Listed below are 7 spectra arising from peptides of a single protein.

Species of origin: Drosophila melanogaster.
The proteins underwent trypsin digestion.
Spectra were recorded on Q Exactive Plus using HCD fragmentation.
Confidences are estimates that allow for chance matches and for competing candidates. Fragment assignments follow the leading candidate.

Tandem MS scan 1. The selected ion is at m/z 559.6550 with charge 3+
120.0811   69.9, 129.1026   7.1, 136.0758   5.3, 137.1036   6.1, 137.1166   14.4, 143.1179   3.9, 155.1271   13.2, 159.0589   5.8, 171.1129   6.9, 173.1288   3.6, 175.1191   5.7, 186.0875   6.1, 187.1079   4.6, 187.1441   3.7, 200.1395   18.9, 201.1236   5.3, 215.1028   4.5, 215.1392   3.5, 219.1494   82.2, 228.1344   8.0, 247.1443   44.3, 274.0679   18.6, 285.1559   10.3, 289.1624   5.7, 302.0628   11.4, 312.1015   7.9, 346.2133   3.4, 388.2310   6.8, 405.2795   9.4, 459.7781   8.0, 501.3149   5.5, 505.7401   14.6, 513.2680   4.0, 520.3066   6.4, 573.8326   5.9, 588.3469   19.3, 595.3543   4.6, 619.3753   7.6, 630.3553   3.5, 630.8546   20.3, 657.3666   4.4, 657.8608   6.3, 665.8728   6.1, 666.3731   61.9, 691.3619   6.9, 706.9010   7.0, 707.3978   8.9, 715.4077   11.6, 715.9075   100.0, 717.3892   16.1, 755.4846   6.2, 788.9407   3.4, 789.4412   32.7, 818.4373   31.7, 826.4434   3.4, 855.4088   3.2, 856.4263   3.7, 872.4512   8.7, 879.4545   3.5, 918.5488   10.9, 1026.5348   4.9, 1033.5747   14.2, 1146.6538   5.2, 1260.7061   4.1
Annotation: 120.0811 -> imm(F); 136.0758 -> imm(Y); 137.1166 -> y1-H2O; 143.1179 -> internal VA-CO; 155.1271 -> y1; 171.1129 -> internal VA; 186.0875 -> internal AN; 187.1079 -> internal VD-CO; 200.1395 -> internal NL-CO; 215.1028 -> internal VD; 219.1494 -> a2; 228.1344 -> internal NL; 247.1443 -> b2; 285.1559 -> internal VAN; 346.2133 -> b3; 405.2795 -> y3; 459.7781 -> y7²⁺; 520.3066 -> y4; 573.8326 -> y9²⁺; 619.3753 -> y5; 630.8546 -> y10²⁺; 657.3666 -> y11-H2O²⁺; 657.8608 -> y11-NH3²⁺; 666.3731 -> y11²⁺; 706.9010 -> y12-H2O²⁺; 707.3978 -> y12-NH3²⁺; 715.9075 -> y12²⁺; 755.4846 -> y6; 789.4412 -> y13²⁺; 918.5488 -> y7; 1033.5747 -> y8; 1146.6538 -> y9; 1260.7061 -> y10
Candidate: VFVANLDYK[Label:13C(6)15N(2)]VDNK[Label:13C(6)15N(2)]K[Label:13C(6)15N(2)]
Probability: 0.99

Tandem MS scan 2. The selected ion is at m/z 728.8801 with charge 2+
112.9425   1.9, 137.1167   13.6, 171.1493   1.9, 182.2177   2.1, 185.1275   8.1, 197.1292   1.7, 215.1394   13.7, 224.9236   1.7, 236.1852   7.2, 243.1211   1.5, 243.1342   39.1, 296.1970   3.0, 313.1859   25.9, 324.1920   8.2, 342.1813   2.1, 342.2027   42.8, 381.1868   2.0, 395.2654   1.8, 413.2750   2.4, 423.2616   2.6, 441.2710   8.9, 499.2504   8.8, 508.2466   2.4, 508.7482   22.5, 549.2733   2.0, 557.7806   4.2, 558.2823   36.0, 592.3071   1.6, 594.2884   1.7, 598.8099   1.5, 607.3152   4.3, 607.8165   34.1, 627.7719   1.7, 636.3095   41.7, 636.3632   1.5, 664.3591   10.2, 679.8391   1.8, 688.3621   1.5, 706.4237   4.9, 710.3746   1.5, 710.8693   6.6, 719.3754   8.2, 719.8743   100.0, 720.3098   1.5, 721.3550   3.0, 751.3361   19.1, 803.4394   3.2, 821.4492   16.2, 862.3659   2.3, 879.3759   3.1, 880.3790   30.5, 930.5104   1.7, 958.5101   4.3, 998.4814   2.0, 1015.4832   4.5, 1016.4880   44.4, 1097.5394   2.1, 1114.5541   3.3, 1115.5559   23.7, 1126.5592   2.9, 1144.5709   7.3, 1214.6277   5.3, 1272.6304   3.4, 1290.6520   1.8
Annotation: 185.1275 -> y1; 215.1394 -> a2; 236.1852 -> internal VK[Label:13C(6)15N(2)]; 243.1342 -> b2; 313.1859 -> y2; 324.1920 -> b3-H2O; 342.2027 -> b3; 381.1868 -> internal K[Label:13C(6)15N(2)]ED; 413.2750 -> a4; 423.2616 -> b4-H2O; 441.2710 -> b4; 499.2504 -> y4; 508.7482 -> y8²⁺; 549.2733 -> y9-H2O²⁺; 558.2823 -> y9²⁺; 598.8099 -> y10-H2O²⁺; 607.8165 -> y10²⁺; 636.3095 -> y5; 664.3591 -> y11²⁺; 706.4237 -> b6; 719.8743 -> precursor-H2O²⁺; 751.3361 -> y6; 803.4394 -> b7-H2O; 821.4492 -> b7; 862.3659 -> y7-H2O; 880.3790 -> y7; 930.5104 -> a8; 958.5101 -> b8; 998.4814 -> y8-H2O; 1016.4880 -> y8; 1097.5394 -> y9-H2O; 1115.5559 -> y9; 1126.5592 -> b10-H2O; 1144.5709 -> b10; 1214.6277 -> y10; 1272.6304 -> b11
Candidate: ELVVK[Label:13C(6)15N(2)]EDHGEQR[Label:13C(6)15N(4)]
Probability: 0.99

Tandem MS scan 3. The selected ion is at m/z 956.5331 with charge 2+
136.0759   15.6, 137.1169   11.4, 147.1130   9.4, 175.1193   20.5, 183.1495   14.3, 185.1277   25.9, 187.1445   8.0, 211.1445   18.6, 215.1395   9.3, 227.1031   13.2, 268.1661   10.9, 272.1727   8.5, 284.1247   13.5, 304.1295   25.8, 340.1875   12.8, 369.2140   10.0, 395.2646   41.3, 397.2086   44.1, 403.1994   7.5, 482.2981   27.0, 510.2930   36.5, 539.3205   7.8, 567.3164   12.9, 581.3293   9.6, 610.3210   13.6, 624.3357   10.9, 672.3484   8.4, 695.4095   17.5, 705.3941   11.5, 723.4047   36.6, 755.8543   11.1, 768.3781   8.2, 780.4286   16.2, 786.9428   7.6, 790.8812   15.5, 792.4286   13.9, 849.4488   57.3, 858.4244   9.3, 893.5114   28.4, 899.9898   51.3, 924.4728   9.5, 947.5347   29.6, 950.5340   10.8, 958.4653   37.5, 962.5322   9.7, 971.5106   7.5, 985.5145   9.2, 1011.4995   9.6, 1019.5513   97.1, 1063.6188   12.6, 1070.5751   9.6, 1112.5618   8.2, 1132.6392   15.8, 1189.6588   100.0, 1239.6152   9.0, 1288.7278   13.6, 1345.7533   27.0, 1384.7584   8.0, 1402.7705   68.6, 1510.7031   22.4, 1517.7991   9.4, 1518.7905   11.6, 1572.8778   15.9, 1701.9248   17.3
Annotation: 183.1495 -> a2; 185.1277 -> y1; 211.1445 -> b2; 227.1031 -> internal PE; 268.1661 -> internal LGP; 284.1247 -> internal PEG; 340.1875 -> b3; 369.2140 -> a4; 395.2646 -> y3; 397.2086 -> b4; 482.2981 -> a5; 510.2930 -> b5; 539.3205 -> a6; 567.3164 -> b6; 581.3293 -> y5; 624.3357 -> b7; 695.4095 -> a8; 705.3941 -> b8-H2O; 723.4047 -> b8; 780.4286 -> b9; 786.9428 -> y17²⁺; 792.4286 -> y7; 849.4488 -> y8; 893.5114 -> b10; 899.9898 -> y19²⁺; 947.5347 -> precursor-H2O²⁺; 950.5340 -> b11; 962.5322 -> y9; 1019.5513 -> y10; 1063.6188 -> b12; 1132.6392 -> y11; 1189.6588 -> y12; 1288.7278 -> y13; 1345.7533 -> y14; 1384.7584 -> y15-H2O; 1402.7705 -> y15; 1517.7991 -> b17; 1518.7905 -> b17+i; 1572.8778 -> y17; 1701.9248 -> y18
Candidate: LPEGLGGVGIGLGPNGEPLR[Label:13C(6)15N(4)]
Probability: 0.99

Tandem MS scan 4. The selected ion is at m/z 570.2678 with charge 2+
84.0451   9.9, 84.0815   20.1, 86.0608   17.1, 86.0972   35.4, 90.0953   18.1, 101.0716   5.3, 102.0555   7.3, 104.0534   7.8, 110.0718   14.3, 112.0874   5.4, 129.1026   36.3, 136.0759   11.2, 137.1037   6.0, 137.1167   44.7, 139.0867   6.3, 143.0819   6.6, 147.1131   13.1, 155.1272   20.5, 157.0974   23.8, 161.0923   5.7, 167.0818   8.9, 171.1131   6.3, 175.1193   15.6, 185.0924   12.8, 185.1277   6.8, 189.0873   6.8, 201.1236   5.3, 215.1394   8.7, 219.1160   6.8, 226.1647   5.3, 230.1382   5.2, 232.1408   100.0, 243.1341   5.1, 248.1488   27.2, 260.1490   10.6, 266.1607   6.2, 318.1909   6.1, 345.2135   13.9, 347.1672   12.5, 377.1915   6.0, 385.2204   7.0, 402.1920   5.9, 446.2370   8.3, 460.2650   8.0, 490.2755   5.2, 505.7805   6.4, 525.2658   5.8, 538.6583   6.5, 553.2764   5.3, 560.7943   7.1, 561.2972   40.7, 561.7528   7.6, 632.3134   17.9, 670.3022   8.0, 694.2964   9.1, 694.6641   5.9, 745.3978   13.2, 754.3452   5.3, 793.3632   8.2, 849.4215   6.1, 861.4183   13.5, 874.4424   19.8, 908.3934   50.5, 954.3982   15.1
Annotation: 84.0451 -> imm(E-H2O); 102.0555 -> imm(E); 104.0534 -> imm(M); 112.0874 -> imm(R-NH3); 136.0759 -> imm(Y); 175.1193 -> y1; 232.1408 -> y2; 347.1672 -> y3; 402.1920 -> b3; 446.2370 -> y4; 561.7528 -> precursor-NH3²⁺; 694.2964 -> b5; 793.3632 -> b6; 908.3934 -> b7
Candidate: MNRYEVN[Deamidated]GR
Probability: 0.99

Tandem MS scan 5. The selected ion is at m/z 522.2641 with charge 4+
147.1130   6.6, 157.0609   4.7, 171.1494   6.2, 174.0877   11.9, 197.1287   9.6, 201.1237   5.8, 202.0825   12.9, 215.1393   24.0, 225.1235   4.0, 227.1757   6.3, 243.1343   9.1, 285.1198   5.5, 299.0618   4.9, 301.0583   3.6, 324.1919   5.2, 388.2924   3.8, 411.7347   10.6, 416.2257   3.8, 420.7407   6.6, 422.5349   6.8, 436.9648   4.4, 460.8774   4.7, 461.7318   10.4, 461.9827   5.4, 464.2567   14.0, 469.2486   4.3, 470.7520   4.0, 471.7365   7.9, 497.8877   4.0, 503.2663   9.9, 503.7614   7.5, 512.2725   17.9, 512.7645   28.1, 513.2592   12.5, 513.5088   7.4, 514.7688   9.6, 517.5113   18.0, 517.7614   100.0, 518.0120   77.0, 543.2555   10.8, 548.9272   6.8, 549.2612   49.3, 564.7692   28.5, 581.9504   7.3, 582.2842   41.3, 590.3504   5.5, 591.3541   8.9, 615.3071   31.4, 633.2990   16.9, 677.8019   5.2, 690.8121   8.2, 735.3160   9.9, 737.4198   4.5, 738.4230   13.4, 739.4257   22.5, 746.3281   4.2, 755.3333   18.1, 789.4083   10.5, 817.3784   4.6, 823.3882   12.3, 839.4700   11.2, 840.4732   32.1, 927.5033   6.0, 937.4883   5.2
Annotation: 215.1393 -> a2; 225.1235 -> b2-H2O; 243.1343 -> b2; 324.1919 -> b3-H2O; 422.5349 -> y10³⁺; 436.9648 -> y14⁴⁺; 460.8774 -> y11³⁺; 461.7318 -> y15⁴⁺; 461.9827 -> y15⁴⁺+i; 470.7520 -> b8-H2O²⁺; 471.7365 -> y7²⁺; 517.7614 -> precursor-H2O⁴⁺; 518.0120 -> precursor-NH3⁴⁺; 549.2612 -> y13³⁺; 564.7692 -> y9²⁺; 582.2842 -> y14³⁺; 615.3071 -> y15³⁺; 633.2990 -> y10²⁺; 690.8121 -> y11²⁺; 746.3281 -> y12-H2O²⁺; 755.3333 -> y12²⁺; 823.3882 -> y13²⁺
Candidate: ELVVK[Label:13C(6)15N(2)]EDHGEQR[Label:13C(6)15N(4)]DQYGR[Label:13C(6)15N(4)]
Probability: 0.99

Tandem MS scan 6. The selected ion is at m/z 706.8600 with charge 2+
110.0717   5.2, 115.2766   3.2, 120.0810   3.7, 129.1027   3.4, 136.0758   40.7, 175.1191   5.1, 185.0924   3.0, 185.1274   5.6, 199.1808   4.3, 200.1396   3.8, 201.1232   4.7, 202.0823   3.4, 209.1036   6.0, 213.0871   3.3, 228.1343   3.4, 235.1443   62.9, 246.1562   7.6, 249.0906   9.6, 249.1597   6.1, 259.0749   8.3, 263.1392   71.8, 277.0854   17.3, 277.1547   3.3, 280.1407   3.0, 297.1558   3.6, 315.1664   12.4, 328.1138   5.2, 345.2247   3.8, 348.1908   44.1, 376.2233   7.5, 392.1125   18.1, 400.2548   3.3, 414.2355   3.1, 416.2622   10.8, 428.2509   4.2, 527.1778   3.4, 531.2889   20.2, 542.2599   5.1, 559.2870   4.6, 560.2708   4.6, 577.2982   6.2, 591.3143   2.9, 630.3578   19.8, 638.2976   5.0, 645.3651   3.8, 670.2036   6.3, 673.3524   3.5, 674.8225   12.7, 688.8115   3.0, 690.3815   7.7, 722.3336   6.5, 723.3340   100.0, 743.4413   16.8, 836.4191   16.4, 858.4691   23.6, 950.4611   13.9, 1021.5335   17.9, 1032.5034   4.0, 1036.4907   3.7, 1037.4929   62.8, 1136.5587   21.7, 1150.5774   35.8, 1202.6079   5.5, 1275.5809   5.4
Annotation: 136.0758 -> imm(Y); 185.1274 -> y1; 200.1396 -> internal NI-CO; 201.1232 -> internal IS; 202.0823 -> internal SN; 228.1343 -> internal NI; 235.1443 -> a2; 249.1597 -> internal YI-CO; 263.1392 -> b2; 277.1547 -> internal YI; 297.1558 -> internal ISN-H2O; 315.1664 -> internal ISN; 348.1908 -> y2; 376.2233 -> b3; 428.2509 -> internal ISNI; 559.2870 -> b5-H2O; 560.2708 -> b5-NH3; 577.2982 -> b5; 673.3524 -> b6-NH3; 690.3815 -> b6; 723.3340 -> y5; 836.4191 -> y6; 950.4611 -> y7; 1037.4929 -> y8; 1150.5774 -> y9
Candidate: VYISNIPYDYR[Label:13C(6)15N(4)]
Probability: 0.99

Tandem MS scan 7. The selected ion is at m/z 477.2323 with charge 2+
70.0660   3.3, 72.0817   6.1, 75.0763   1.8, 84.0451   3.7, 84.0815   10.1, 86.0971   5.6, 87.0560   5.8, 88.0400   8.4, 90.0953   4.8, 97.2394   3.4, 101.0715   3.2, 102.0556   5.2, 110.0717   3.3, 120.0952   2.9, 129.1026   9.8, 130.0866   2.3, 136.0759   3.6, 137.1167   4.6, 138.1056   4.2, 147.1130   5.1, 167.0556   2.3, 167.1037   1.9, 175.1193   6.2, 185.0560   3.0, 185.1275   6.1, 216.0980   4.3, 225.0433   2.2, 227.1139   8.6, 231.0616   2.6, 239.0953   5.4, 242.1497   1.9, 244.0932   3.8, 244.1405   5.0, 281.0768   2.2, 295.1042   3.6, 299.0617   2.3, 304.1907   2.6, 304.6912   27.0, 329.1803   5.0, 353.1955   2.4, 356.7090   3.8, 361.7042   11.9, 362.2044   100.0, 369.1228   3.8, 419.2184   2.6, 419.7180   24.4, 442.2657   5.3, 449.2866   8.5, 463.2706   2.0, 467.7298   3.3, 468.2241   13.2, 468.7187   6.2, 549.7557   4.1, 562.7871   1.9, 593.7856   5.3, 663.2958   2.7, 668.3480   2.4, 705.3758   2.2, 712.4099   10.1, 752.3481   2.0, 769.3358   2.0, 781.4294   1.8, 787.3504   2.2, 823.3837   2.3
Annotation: 86.0971 -> imm(L/I); 88.0400 -> a1; 185.1275 -> y1; 231.0616 -> b2; 242.1497 -> y2; 304.6912 -> y5²⁺; 329.1803 -> y3; 353.1955 -> y6-H2O²⁺; 362.2044 -> y6²⁺; 419.7180 -> y7²⁺; 442.2657 -> y4; 468.2241 -> precursor-H2O²⁺; 468.7187 -> precursor-NH3²⁺; 769.3358 -> b7
Candidate: DDDR[Label:13C(6)15N(4)]LSGR[Label:13C(6)15N(4)]
Probability: 0.99

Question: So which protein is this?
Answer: FI21236p1 (rump, Q9VHC7).

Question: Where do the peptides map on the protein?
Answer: VYISNIPYDYR (59-69), MNRYEVNGR (118-126), ELVVKEDHGEQR (127-138), ELVVKEDHGEQRDQYGR (127-143), DDDRLSGR (188-195), VFVANLDYKVDNKK (234-247), LPEGLGGVGIGLGPNGEPLR (318-337).

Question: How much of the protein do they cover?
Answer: They account for 79 of the protein's 632 residues (12%).